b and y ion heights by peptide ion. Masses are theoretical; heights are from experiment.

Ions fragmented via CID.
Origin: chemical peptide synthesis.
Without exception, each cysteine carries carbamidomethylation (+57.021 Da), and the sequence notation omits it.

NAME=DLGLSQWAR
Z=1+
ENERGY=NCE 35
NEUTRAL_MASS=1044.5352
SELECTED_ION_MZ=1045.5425
399.224	1 "b4"
432.235	1 "y3"
486.256	1 "b5"
560.294	1 "y4"
614.314	1 "b6"
647.326	1 "y5"
760.410	1 "y6"
800.394	4 "b7"
817.432	3 "y7"
871.431	2 "b8"
930.516	100 "y8"

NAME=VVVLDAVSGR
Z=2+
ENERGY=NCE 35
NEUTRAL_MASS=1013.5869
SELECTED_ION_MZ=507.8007
175.119	2 "y1"
199.144	34 "b2"
232.140	17 "y2"
245.143	1 "y5^2+"
298.213	20 "b3"
319.172	28 "y3"
359.198	1 "y7^2+"
408.732	29 "y8^2+"
411.297	21 "b4"
418.241	18 "y4"
458.267	1 "y9^2+"
489.278	17 "y5"
526.324	11 "b5"
597.361	15 "b6"
604.305	44 "y6"
696.429	21 "b7"
717.389	41 "y7"
783.461	14 "b8"
816.457	100 "y8"
840.483	2 "b9"
915.526	1 "y9"

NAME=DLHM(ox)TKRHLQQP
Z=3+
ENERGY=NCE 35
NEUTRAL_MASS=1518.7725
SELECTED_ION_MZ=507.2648
229.118	3 "b2"
244.129	2 "y2"
257.110	1 "b4^2+"
366.177	3 "b3"
371.681	1 "b6^2+"
372.188	1 "y3"
389.720	1 "y6^2+"
449.732	2 "b7^2+"
453.767	3 "y7^2+"
513.213	1 "b4"
518.261	2 "b8^2+"
574.803	10 "b9^2+"
577.809	5 "y9^2+"
614.260	4 "b5"
622.331	1 "y5"
638.833	23 "b10^2+"
646.338	26 "y10^2+"
702.862	100 "b11^2+"
702.880	100 "y11^2+"
742.355	1 "b6"
778.432	1 "y6"
898.456	1 "b7"
906.527	1 "y7"
1007.574	1 "y8"
1035.515	1 "b8"
1148.599	1 "b9"
1276.658	1 "b10"

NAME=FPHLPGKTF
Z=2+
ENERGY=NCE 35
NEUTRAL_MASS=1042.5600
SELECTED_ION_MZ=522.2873
166.086	4 "y1"
245.128	1 "b2"
248.139	1 "b4^2+"
267.134	4 "y2"
275.155	1 "y5^2+"
325.176	1 "b6^2+"
382.187	3 "b3"
389.224	1 "b7^2+"
395.229	1 "y3"
400.227	100 "y7^2+"
439.748	14 "b8^2+"
448.753	5 "y8^2+"
452.250	1 "y4"
495.271	6 "b4"
549.303	22 "y5"
592.324	1 "b5"
649.346	2 "b6"
662.387	3 "y6"
777.441	4 "b7"
799.446	3 "y7"
878.488	5 "b8"
896.499	1 "y8"

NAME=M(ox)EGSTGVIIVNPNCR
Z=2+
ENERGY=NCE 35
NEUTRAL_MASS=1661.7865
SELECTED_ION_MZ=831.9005
277.085	2 "b2"
334.107	3 "b3"
335.150	1 "y2"
421.139	2 "b4"
449.193	1 "y3"
493.266	1 "y8^2+"
522.186	2 "b5"
546.245	50 "y4"
571.311	1 "y10^2+"
579.208	1 "b6"
660.288	100 "y5"
678.276	12 "b7"
693.862	1 "y13^2+"
758.383	4 "y14^2+"
759.357	39 "y6"
791.360	24 "b8"
872.441	51 "y7"
904.444	19 "b9"
985.525	51 "y8"
1003.513	40 "b10"
1084.593	5 "y9"
1117.556	30 "b11"
1141.615	12 "y10"
1214.609	1 "b12"
1242.662	7 "y11"
1328.651	1 "b13"
1329.694	1 "y12"
1386.716	2 "y13"
1488.682	1 "b14"
1515.758	1 "y14"

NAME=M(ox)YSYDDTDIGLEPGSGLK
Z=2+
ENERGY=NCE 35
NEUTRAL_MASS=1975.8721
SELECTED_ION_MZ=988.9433
311.106	4 "b2"
317.218	1 "y3"
398.138	5 "b3"
404.250	2 "y4"
429.240	1 "y9^2+"
461.272	5 "y5"
543.295	5 "y11^2+"
558.325	81 "y6"
561.201	1 "b4"
651.333	2 "y13^2+"
676.228	4 "b5"
687.367	33 "y7"
790.378	5 "y15^2+"
791.255	7 "b6"
800.451	10 "y8"
857.473	100 "y9"
892.303	9 "b7"
915.426	15 "y17^2+"
970.557	95 "y10"
1007.330	10 "b8"
1085.584	21 "y11"
1120.414	30 "b9"
1177.435	6 "b10"
1186.631	12 "y12"
1290.519	16 "b11"
1301.658	12 "y13"
1416.685	14 "y14"
1419.562	53 "b12"
1516.615	2 "b13"
1573.636	2 "b14"
1579.749	11 "y15"
1660.668	1 "b15"
1666.781	14 "y16"
1717.690	2 "b16"
1829.844	4 "y17"
1830.774	5 "b17"

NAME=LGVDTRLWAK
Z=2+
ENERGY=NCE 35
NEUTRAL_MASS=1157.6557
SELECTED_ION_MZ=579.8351
171.113	3 "b2"
218.150	19 "y2"
270.181	5 "b3"
337.211	1 "y5^2+"
378.224	1 "b7^2+"
385.208	31 "b4"
387.735	40 "y6^2+"
404.229	16 "y3"
445.248	22 "y7^2+"
471.264	5 "b8^2+"
486.256	4 "b5"
494.782	47 "y8^2+"
506.782	19 "b9^2+"
517.313	12 "y4"
523.293	100 "y9^2+"
642.357	19 "b6"
673.414	10 "y5"
755.441	24 "b7"
774.462	81 "y6"
889.489	47 "y7"
941.520	65 "b8"
988.557	10 "y8"
1012.557	94 "b9"
1045.579	14 "y9"